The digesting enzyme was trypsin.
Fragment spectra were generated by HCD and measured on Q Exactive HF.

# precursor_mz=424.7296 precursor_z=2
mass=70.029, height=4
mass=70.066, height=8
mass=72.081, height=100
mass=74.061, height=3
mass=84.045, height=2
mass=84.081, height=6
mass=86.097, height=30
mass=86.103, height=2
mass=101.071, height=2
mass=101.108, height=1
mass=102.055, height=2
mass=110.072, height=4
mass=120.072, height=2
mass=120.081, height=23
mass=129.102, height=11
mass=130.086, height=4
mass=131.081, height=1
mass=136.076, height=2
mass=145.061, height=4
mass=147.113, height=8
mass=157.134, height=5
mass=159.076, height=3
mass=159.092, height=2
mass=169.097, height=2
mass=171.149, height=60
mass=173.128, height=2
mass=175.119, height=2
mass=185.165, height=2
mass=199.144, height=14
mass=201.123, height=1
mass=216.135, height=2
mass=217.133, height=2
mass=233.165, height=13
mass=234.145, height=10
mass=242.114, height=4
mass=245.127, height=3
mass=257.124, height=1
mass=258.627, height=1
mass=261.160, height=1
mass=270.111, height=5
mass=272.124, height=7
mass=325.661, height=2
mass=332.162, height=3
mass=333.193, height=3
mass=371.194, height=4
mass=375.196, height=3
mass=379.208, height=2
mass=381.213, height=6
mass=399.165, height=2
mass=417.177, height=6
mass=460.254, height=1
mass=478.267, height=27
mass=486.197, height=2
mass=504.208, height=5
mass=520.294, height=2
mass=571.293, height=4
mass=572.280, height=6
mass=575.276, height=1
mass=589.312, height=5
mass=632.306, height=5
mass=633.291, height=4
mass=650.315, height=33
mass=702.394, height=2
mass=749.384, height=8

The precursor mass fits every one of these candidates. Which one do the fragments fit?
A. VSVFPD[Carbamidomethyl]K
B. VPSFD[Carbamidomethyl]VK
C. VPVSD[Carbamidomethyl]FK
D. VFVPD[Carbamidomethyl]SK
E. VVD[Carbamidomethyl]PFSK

E

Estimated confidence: 90%
Interpreted peaks: 147.113 (y1) | 234.145 (y2) | 381.213 (y3) | 478.267 (y4) | 650.315 (y5) | 325.661 (y5^2) | 749.384 (y6) | 375.196 (y6^2) | 199.144 (b2) | 371.194 (b3) | 129.102 (y1-H2O) | 130.086 (y1-NH3) | 216.135 (y2-H2O) | 460.254 (y4-H2O) | 632.306 (y5-H2O) | 633.291 (y5-NH3) | 171.149 (a2) | 217.133 (internal PF-CO) | 242.114 (internal D[Carbamidomethyl]P-CO) | 245.127 (internal PF) | 270.111 (internal D[Carbamidomethyl]P) | 272.124 (internal VD[Carbamidomethyl]) | 332.162 (internal PFS) | 417.177 (internal D[Carbamidomethyl]PF) | 504.208 (internal D[Carbamidomethyl]PFS) | 70.066 (imm. P) | 72.081 (imm. V) | 84.081 (imm. K-NH3) | 101.108 (imm. K) | 120.081 (imm. F)